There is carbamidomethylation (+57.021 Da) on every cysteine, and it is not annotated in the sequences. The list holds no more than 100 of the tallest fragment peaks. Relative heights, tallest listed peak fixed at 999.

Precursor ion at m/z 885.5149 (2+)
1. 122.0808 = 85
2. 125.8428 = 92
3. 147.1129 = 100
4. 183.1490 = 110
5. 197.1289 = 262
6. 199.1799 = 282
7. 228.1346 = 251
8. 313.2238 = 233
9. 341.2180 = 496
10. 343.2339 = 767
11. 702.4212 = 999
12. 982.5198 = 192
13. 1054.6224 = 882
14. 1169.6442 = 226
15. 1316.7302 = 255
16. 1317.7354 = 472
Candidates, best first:
1. LIGGLFDPVGVPVYPVK, probability 90%
Modified residues: none; Theoretical neutral mass: 1769.0127 Da; Mass error: +1.4 ppm; Explained intensity: 83%; Cleavages seen: 7 of 16; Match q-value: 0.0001; From protein: Rieske domain-containing protein (THAPSDRAFT_29842, B8CBE4); Location: 126-142
Fragment matches:
m/z 147.1129: y1
m/z 343.2339: y3
m/z 702.4212: y6
m/z 1054.6224: y10
m/z 1169.6442: y11
m/z 1316.7302: y12
m/z 341.2180: b4
m/z 199.1799: a2
m/z 313.2238: a4
m/z 197.1289: internal PV
m/z 228.1346: internal IGG

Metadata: Experimental condition: organism: Thalassiosira pseudonana; strain: CCMP1335; material: whole cells; treatment: zinc added (no cobalt); time: log phase; medium: EDTA-buffered trace metal seawater medium. Proteins were subjected to digestion with trypsin. Spectra from Q Exactive.